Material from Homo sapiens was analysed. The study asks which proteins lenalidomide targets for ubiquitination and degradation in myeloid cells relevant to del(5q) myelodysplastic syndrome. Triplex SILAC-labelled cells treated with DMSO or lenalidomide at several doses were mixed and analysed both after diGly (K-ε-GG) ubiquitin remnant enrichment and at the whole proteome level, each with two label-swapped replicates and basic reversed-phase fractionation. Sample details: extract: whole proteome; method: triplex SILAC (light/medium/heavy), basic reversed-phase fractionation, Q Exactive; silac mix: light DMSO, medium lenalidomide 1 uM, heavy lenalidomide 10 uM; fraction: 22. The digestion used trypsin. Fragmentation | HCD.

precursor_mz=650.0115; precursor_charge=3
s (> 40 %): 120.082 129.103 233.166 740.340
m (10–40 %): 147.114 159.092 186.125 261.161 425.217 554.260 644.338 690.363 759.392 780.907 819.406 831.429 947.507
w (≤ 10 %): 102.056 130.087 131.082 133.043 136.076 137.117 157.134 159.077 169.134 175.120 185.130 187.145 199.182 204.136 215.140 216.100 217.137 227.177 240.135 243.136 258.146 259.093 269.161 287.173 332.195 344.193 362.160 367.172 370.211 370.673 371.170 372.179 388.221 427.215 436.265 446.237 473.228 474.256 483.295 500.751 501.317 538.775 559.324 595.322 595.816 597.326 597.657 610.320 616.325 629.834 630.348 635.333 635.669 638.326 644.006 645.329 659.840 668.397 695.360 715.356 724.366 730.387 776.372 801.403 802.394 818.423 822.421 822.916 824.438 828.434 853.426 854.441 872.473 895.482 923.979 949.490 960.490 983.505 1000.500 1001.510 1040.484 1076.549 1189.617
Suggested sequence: TGKTIEELEKEMLNGQK (high)
PTMs: none
Mass error: +7.4 ppm
Explained intensity: 47%
Backbone bonds with an ion: 15 of 16
Identified fragments: 102.056 is imm E | 129.103 is y1-H2O | 130.087 is y1-NH3 | 131.082 is a2 | 147.114 is y1 | 159.077 is b2 | 258.146 is y2-NH3 | 269.161 is b3-H2O | 287.173 is b3 | 332.195 is y3 | 370.211 is b4-H2O | 372.179 is int. IEE | 388.221 is b4 | 446.237 is y4 | 473.228 is int. TIEE | 474.256 is y8²⁺ | 483.295 is b5-H2O | 538.775 is y9²⁺ | 559.324 is y5 | 595.322 is y10²⁺ | 616.325 is y16³⁺ | 629.834 is b11²⁺ | 630.348 is b6 | 644.006 is p-H2O³⁺ | 644.338 is p-NH3³⁺ | 659.840 is y11²⁺ | 690.363 is y6 | 695.360 is b12²⁺ | 715.356 is y12-H2O²⁺ | 724.366 is y12²⁺ | 759.392 is b7 | 780.907 is y13²⁺ | 801.403 is y7-H2O | 819.406 is y7 | 822.421 is y14-H2O²⁺ | 822.916 is y14-NH3²⁺ | 828.434 is b15-H2O²⁺ | 831.429 is y14²⁺ | 872.473 is b8 | 895.482 is y15²⁺ | 923.979 is y16²⁺ | 947.507 is y8 | 983.505 is b9-H2O | 1001.510 is b9 | 1076.549 is y9 | 1189.617 is y10